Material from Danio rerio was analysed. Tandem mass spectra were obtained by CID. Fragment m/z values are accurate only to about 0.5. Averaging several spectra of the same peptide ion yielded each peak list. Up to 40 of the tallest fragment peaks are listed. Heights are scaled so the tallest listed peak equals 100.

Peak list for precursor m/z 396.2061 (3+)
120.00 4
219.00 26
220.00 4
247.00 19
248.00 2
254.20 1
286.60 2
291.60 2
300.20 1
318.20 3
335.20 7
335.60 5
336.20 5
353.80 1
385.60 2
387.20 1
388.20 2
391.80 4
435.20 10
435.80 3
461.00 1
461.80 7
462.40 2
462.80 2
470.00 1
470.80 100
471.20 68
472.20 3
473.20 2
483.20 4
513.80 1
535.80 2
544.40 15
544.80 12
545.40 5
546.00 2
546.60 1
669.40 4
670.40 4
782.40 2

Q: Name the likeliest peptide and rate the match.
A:
1. VFASLPHMER | 99%

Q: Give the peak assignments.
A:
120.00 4 imm(F)
219.00 26 a2
220.00 4 unknown
247.00 19 b2
248.00 2 unknown
254.20 1 unknown
286.60 2 y4(2+)
291.60 2 unknown
300.20 1 unknown
318.20 3 b3
335.20 7 y5(2+)
335.60 5 unknown
336.20 5 unknown
353.80 1 unknown
385.60 2 unknown
387.20 1 unknown
388.20 2 unknown
391.80 4 y6(2+)
435.20 10 y3
435.80 3 unknown
461.00 1 unknown
461.80 7 y8-18(2+)
462.40 2 unknown
462.80 2 unknown
470.00 1 unknown
470.80 100 y8(2+)
471.20 68 unknown
472.20 3 unknown
473.20 2 unknown
483.20 4 unknown
513.80 1 unknown
535.80 2 unknown
544.40 15 y9(2+)
544.80 12 unknown
545.40 5 unknown
546.00 2 unknown
546.60 1 unknown
669.40 4 y5
670.40 4 unknown
782.40 2 y6

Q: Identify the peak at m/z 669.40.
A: The peak at m/z 669.40 is the ion y5, which here means the last 5 residues (PHMER), charge 1+.

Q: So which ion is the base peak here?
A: Ion: y8(2+). m/z: 470.80. Corresponds to the last 8 residues (ASLPHMER), charge 2+.

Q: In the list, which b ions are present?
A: b2 and b3.